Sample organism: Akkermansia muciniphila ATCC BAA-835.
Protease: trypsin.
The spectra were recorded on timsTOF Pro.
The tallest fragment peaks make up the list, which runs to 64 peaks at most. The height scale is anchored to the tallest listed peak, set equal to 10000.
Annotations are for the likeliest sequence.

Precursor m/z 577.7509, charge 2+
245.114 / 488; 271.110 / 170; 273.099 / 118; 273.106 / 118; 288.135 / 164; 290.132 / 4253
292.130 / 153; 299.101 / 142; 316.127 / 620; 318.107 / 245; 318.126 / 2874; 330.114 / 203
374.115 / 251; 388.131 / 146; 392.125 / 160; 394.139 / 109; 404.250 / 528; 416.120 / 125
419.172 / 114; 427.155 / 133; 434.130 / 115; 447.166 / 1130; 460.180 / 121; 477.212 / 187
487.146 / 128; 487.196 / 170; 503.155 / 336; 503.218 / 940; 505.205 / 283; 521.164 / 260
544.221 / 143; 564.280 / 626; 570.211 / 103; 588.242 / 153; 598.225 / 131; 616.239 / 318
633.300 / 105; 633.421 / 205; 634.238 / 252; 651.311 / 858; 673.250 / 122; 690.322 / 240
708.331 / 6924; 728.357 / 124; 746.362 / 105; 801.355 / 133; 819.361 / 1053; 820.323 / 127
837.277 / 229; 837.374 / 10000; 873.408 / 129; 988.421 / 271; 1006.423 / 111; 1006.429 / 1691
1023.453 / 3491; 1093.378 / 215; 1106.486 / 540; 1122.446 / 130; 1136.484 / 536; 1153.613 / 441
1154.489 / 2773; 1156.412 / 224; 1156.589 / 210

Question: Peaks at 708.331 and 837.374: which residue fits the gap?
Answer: The gap comes to 129.043. The residue that fits is glutamate (E), residue mass 129.043.

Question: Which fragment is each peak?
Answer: {"internal WE-CO": 288.14, "a2": 290.13, "internal WE": 316.13, "b2": 318.13, "internal GSC[Carbamidomethyl]S": 392.13, "y4": 404.25, "a3": 419.17, "internal EGSC[Carbamidomethyl]": 434.13, "b3": 447.17, "internal WEGS": 460.18, "y5": 564.28, "y6-H2O": 633.30, "y6": 651.31, "y7-H2O": 690.32, "y7": 708.33, "y8-H2O": 819.36, "y8": 837.37, "y9-NH3": 1006.43, "y9": 1023.45, "precursor": 1154.49}

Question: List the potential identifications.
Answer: MWEGSC[Carbamidomethyl]SIGK 99%

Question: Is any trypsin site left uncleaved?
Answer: The peptide contains none.

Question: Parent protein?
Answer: oligopeptidase A (Amuc_2167, B2UPU6), residues 241 to 250.